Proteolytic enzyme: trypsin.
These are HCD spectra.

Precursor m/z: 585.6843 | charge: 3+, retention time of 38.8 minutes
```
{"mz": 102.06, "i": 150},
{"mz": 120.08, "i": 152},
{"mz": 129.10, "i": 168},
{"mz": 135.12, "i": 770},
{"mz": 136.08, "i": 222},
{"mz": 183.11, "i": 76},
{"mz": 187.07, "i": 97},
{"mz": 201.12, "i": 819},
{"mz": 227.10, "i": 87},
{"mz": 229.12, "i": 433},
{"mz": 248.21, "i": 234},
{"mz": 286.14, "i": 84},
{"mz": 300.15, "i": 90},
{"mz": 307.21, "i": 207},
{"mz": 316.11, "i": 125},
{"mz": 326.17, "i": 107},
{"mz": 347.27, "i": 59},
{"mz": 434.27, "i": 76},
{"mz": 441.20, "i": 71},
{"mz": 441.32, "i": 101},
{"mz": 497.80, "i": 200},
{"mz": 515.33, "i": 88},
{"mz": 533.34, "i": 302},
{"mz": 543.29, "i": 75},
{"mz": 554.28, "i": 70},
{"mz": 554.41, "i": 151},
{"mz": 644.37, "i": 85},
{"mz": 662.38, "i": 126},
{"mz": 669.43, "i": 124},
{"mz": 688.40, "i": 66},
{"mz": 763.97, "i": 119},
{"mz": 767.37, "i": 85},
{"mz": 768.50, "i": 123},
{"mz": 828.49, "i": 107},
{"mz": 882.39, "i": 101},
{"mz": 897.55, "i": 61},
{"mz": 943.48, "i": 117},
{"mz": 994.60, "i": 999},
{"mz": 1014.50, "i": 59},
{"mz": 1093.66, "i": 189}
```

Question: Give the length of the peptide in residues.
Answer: The peptide is 16 residues long.

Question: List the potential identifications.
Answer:
#1 VEGEIK(+6)VPEVDIK(+6)GPK(+6) 99%

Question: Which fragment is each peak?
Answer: E immonium 102.06, y1-H2O 135.12, int. EG 187.07, a2 201.12, int. PE 227.10, b2 229.12, int. IK(+6) 248.21, b3 286.14, int. GEI 300.15, y3 307.21, int. EGE 316.11, int. VPE 326.17, int. IK(+6)V 347.27, int. GEIK(+6) 434.27, int. PEVD 441.20, y4 441.32, y9++ 497.80, int. PEVDI 554.28, y5 554.41, b6-H2O 644.37, b6 662.38, y6 669.43, int. PEVDIK(+6) 688.40, y14++ 763.97, y7 768.50, y15++ 828.49, y8 897.55, y9 994.60, y10 1093.66